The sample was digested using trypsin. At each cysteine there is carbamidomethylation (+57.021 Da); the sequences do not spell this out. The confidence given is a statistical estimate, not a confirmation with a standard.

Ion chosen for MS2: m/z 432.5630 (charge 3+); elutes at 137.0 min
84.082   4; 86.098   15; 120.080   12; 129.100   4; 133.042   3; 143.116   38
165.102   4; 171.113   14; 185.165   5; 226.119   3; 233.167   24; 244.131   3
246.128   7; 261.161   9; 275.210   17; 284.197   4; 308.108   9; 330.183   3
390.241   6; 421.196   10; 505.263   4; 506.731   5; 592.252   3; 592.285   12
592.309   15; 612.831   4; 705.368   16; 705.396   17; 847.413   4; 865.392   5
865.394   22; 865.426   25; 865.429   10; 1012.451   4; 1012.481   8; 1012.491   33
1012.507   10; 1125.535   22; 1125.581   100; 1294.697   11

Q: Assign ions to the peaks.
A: 84.082 is immonium K-NH3, 86.098 is immonium L/I, 120.080 is immonium F, 129.100 is y1-H2O, 133.042 is immonium C(cam), 143.116 is a2, 171.113 is b2, 233.167 is IF-CO internal, 244.131 is y4-H2O++, 261.161 is IF internal, 275.210 is y2, 284.197 is b3, 308.108 is FC internal, 390.241 is y3, 421.196 is IFC internal, 505.263 is y4, 506.731 is y8++, 592.285 is y5, 612.831 is y10++, 705.368 is y6, 847.413 is y7-H2O, 865.394 is y7, 1012.481 is y8, 1125.581 is y9

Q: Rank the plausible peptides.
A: AVIFCLSDDKK - 99%

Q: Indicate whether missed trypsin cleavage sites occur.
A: Yes, 1; the enzyme did not cut after K10.

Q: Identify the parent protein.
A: Cofilin-1-B (cfl1-b, P45593), residues 35 to 45.

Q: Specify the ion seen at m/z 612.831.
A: The ion at m/z 612.831 is y10++, corresponding to the last 10 residues (VIFCLSDDKK), charge 2+.

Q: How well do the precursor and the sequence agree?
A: The m/z calculates to 432.5603, so the error is +6.2 ppm.